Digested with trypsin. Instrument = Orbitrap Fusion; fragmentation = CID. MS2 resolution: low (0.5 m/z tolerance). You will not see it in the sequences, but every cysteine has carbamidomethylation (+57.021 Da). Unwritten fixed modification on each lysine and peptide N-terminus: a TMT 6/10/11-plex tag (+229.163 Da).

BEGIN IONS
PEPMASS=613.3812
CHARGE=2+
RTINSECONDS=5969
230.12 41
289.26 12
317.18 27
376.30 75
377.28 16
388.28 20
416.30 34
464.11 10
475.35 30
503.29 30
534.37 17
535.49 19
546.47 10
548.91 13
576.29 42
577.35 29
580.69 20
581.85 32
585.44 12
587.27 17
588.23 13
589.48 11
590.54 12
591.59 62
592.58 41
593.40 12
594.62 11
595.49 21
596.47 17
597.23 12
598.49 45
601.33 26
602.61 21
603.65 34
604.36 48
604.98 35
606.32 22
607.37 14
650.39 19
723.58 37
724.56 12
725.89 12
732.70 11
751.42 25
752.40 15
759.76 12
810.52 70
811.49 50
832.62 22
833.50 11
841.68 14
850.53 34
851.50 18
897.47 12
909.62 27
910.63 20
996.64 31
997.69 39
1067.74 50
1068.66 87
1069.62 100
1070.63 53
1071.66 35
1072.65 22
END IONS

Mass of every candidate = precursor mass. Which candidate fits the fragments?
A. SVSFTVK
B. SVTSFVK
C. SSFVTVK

The answer is SVSFTVK, option A. b and y ions with a match: 12 for A, 9 for B and 8 for C.

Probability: 0.99
Peak identities: 376.30 is y1; 810.52 is y5; 604.36 is precursor-H2O(2+); 576.29 is y3; 723.58 is y4; 850.53 is b6; 416.30 is b2; 475.35 is y2 or a3; 503.29 is b3; 317.18 is b1; 909.62 is y6; 751.42 is b5; 388.28 is a2; 650.39 is b4; 851.50 is b6 M+1; 377.28 is y1 M+1; 752.40 is b5 M+1; 289.26 is a1; 724.56 is y4 M+1